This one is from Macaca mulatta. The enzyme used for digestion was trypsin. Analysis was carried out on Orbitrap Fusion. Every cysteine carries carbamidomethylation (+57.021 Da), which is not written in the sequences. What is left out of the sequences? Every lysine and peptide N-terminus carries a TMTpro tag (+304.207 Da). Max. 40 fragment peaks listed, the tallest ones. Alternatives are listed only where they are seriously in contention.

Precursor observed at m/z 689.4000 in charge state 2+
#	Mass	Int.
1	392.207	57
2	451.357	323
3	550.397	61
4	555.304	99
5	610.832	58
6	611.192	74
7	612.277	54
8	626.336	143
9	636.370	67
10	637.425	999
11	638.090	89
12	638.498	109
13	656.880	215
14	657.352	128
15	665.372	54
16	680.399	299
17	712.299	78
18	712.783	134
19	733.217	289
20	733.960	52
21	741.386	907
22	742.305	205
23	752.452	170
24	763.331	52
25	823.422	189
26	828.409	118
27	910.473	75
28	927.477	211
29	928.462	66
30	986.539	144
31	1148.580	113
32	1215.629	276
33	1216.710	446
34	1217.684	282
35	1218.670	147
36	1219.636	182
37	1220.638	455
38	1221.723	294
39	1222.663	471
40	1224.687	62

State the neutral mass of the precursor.
1376.785 Da; that is (m/z − 1.00728) times 2.

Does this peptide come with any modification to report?
Nope.

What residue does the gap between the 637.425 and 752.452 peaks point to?
The observed gap, 115.027, agrees with the residue mass of aspartate (D), 115.027.

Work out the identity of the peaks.
550.397: y2, 637.425: y3, 680.399: p-H2O²⁺, 741.386: b4, 752.452: y4, 828.409: b5, 927.477: b6

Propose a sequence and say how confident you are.
1. TGYDSVK	98%

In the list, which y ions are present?
y2, y3 and y4.

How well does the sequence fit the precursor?
The expected m/z is 689.3971, making the error +4.2 ppm.